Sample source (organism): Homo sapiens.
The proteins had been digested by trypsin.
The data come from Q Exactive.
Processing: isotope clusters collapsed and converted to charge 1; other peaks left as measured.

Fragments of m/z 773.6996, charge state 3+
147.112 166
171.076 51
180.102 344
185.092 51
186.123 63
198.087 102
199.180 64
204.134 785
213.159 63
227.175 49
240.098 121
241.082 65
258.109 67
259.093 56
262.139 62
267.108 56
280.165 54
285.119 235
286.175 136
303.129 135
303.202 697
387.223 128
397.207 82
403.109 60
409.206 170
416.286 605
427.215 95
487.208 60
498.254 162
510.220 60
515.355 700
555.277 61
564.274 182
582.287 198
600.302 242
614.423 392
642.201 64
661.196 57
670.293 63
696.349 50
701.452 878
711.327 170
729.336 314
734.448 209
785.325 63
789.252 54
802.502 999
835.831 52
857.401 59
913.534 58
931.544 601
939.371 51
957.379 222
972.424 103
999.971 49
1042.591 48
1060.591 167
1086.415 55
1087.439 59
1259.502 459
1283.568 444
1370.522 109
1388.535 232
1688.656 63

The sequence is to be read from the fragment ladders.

Precursor at m/z 773.6996 and 3+, hence neutral mass 2318.077 Da.

y series, reading in from the C-terminus, initial value water plus a proton (19.018):
y1 147.112: +128.094 = K
y2 204.134: +57.022 = G
y3 303.202: +99.068 = V
y4 416.286: +113.084 = L/I
y5 515.355: +99.069 = V
y6 614.423: +99.068 = V
y7 701.452: +87.029 = S
y8 802.502: +101.050 = T
y9 931.544: +129.042 = E
y10 1060.591: +129.047 = E
Mass difference, last y ion to MH+: 1258.49 = an unassigned stretch

b ions: N-terminus first, starting mass one proton (1.007):
b? 303.129: +302.122 = an unassigned stretch
b? 487.208: +184.079 = a gap consistent with P + S
b? 600.302: +113.094 = L/I
b? 729.336: +129.034 = E
b? 857.401: +128.065 = Q
b? 972.424: +115.023 = D
b? 1259.502: +287.078 = an unassigned stretch
b? 1388.535: +129.033 = E

Partial sequence: {302.122}{184.079}LEQD{287.078}EETSVVLVGK. L is written for L/I.

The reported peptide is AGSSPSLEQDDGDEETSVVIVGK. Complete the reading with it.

AGSS weighs 302.123, for the gap of 302.122.
PS weighs 184.085, for the gap of 184.079.
DGD weighs 287.075, for the gap of 287.078.
Its calculated mass is 2318.076 Da, and the precursor gives 2318.077.

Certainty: 0.99
Explained peaks: y1 = 147.112 | internal-SP = 185.092 | y2-H2O = 186.123 | b3-H2O = 198.087 | y2 = 204.134 | internal-VI = 213.159 | internal-EQ-H2O = 240.098 | internal-EE-H2O = 241.082 | internal-EQ = 258.109 | internal-EE = 259.093 | b4-H2O = 285.119 | y3-NH3 = 286.175 | b4 = 303.129 | y3 = 303.202 | internal-TSVV = 387.223 | internal-DDGD = 403.109 | y4 = 416.286 | internal-PSLE = 427.215 | b6 = 487.208 | y5 = 515.355 | internal-PSLEQ = 555.277 | b7-H2O = 582.287 | b7 = 600.302 | y6 = 614.423 | y7 = 701.452 | b8-H2O = 711.327 | b8 = 729.336 | y8 = 802.502 | b9 = 857.401 | y9-H2O = 913.534 | y9 = 931.544 | b10 = 972.424 | y19-H2O(2+) = 999.971 | y10 = 1060.591 | b13 = 1259.502 | b14-H2O = 1370.522 | b14 = 1388.535